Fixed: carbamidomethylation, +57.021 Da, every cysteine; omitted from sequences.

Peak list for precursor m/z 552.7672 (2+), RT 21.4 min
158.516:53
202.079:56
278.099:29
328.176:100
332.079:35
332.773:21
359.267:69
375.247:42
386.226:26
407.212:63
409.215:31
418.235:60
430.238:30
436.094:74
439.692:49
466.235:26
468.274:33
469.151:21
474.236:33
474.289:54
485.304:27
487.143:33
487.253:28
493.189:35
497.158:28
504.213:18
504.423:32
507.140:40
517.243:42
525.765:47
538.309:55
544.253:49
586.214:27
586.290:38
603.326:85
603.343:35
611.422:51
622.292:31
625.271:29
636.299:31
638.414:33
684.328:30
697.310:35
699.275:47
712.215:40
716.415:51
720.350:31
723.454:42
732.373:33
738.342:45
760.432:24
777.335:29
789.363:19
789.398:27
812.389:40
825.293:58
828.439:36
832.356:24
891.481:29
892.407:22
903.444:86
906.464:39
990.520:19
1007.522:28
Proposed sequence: SNNWEDLVK, probability 90%
PTMs: none | Chemical formula: C48H73N13O17 | Calculated mass: 1103.5247 Da | Precursor mass error: -4.4 ppm | Matched intensity: 15% | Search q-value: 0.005 | Protein: Clathrin heavy chain 2 (CLTCL1, P53675) | Residues: 1147-1155
Assigned peaks: 359.267 [y3]; 474.289 [y4]; 603.343 [y5]; 789.398 [y6]; 903.444 [y7]; 202.079 [b2]; 544.253 [precursor-NH3(2+)]

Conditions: The sample was prepared from Homo sapiens. The sample: strain: NCI-H295R; treatment: control IgG pull-down; extract: immunoprecipitation. Protein digestion was performed with trypsin. Instrument = Bruker Daltonics timsTOF series.